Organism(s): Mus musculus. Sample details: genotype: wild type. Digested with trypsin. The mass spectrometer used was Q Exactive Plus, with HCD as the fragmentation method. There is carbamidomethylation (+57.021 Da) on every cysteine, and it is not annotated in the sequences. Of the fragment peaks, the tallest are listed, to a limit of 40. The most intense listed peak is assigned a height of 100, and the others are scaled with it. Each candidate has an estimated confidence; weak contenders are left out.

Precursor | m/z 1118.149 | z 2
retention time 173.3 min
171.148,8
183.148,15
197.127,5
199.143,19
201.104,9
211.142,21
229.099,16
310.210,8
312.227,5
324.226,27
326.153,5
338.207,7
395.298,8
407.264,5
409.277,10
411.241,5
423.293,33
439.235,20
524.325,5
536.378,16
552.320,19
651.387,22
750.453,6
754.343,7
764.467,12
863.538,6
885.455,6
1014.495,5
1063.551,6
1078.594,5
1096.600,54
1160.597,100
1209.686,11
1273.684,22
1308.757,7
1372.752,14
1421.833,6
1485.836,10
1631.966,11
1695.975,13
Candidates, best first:
#1 VVLPMPILVLPPIVMSM[Oxidation]LEK - low
#2 VVLPMPILVLPPIVM[Oxidation]SMLEK - low
The fragments leave the site open.
Taxon: Mus musculus
Annotation, taking the likeliest candidate: y10+ 1160.597 | y10-CH4SO+ 1096.600 | internal PILV 423.293 | internal PIL 324.226 | y11+ 1273.684 | internal PMPILV 651.387 | internal LPMP 439.235 | b2+ 199.143 | internal PMPIL 552.320 | internal PILVL 536.378 | y12+ 1372.752 | y15+ 1695.975 | y11-CH4SO+ 1209.686 | y15-CH4SO+ 1631.966 | y13+ 1485.836 | b4+ 409.277 | internal VLP 310.210 | a2+ 171.148 | y12-CH4SO+ 1308.757 | y6+ 754.343 | y9+ 1063.551 | y13-CH4SO+ 1421.833 | b8+ 863.538 | b7+ 750.453 | internal VLPP 407.264 | b3+ 312.227 | internal PMP 326.153